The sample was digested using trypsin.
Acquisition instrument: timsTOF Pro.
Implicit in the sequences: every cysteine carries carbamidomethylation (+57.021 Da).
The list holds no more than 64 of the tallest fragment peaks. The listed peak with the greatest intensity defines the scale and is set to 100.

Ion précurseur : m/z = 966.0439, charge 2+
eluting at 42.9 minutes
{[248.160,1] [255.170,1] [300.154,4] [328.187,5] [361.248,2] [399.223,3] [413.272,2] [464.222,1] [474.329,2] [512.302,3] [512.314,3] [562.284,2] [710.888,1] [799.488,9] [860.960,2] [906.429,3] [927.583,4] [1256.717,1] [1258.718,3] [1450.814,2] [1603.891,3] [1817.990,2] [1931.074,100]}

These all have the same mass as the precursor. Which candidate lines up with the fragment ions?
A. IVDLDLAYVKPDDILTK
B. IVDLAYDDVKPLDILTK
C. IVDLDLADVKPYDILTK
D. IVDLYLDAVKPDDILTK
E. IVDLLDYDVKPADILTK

It's B: IVDLAYDDVKPLDILTK.

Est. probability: 98%
Fragment ions:
mz,ion
248.160,y2
300.154,internal DLA
328.187,b3
361.248,y3
399.223,internal VDLA
474.329,y4
512.314,b5
799.488,y7
927.583,y8
1256.717,y11
1603.891,y14
1817.990,y16
1931.074,precursor